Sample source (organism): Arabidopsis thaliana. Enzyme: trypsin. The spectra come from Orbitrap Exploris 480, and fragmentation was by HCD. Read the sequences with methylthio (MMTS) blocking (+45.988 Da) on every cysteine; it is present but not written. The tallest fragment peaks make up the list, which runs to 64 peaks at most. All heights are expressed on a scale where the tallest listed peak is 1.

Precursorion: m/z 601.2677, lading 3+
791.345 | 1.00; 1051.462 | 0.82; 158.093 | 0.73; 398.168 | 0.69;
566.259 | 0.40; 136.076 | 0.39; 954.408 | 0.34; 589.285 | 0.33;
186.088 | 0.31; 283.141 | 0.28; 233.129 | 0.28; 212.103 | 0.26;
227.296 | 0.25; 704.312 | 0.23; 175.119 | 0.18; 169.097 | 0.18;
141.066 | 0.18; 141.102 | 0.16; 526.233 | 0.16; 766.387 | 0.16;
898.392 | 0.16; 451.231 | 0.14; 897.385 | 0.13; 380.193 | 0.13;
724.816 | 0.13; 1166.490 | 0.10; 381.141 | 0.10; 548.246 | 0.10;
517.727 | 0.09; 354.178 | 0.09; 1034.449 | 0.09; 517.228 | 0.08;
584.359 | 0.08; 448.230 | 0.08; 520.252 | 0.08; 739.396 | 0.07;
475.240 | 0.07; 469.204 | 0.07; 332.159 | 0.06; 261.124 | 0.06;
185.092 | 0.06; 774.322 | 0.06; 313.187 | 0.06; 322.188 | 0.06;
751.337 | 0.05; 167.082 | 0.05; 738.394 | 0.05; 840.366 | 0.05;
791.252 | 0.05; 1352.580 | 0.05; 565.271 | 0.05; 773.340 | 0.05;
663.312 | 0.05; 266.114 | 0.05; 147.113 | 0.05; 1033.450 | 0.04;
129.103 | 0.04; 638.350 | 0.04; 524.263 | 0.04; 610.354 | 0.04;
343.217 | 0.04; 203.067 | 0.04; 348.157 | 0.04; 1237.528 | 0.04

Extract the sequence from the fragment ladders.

A neutral mass of 1800.781 Da follows from the precursor at m/z 601.2677 with charge 3+.

For the y series, read from the C-terminus and start from water plus a proton (19.018):
y1 175.119: +156.101 = R
y2 322.188: +147.069 = F
y3 475.240: +153.052 = H(+15.99)
y4 589.285: +114.045 = N
y5 704.312: +115.027 = D
y6 791.345: +87.033 = S
y7 954.408: +163.063 = Y
y8 1051.462: +97.054 = P
y9 1166.490: +115.028 = D
y10 1237.528: +71.038 = A
Going from the last y ion to the whole peptide (MH+): 564.26 = a gap that this step does not resolve

The b series goes from the N-terminus, and its starting value is a proton (1.007):
b2 186.088: +185.081 = maybe A + N, or G + Q; order not shown
b3 283.141: +97.053 = P
b4 354.178: +71.037 = A
b5 451.231: +97.053 = P
b6 565.271: +114.040 = N
b(n) 751.337: +186.066 = maybe W, or A + D, or E + G; order not shown

So far the sequence reads <185.081>PAPNADPYSDNH[Oxidation]FR, with masses in place of the unread parts.

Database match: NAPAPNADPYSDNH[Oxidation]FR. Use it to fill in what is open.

The gap of 185.081 is NA, calculated 185.080.
The peptide's calculated mass is 1800.782 Da.

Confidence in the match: fairly high, 90%
Fragment annotation: 136.076 Y immonium; 141.102 int(AP-CO); 158.093 a2; 169.097 int(AP); 175.119 y1; 186.088 b2; 203.067 int(SD); 212.103 int(PN); 233.129 int(PY-CO); 261.124 int(PY); 266.114 b3-NH3; 283.141 b3; 322.188 y2; 348.157 int(PYS); 354.178 b4; 380.193 int(PAPN); 398.168 int(PNAD); 451.231 b5; 475.240 y3; 517.228 y8-H2O(2+); 517.727 y8-H2O(2+) iso1; 526.233 y8(2+); 548.246 b6-NH3; 565.271 b6; 566.259 int(PAPNAD); 589.285 y4; 704.312 y5; 724.816 y12(2+); 751.337 b8; 773.340 y6-H2O; 774.322 y6-NH3; 791.345 y6; 954.408 y7; 1033.450 y8-H2O; 1051.462 y8; 1166.490 y9; 1237.528 y10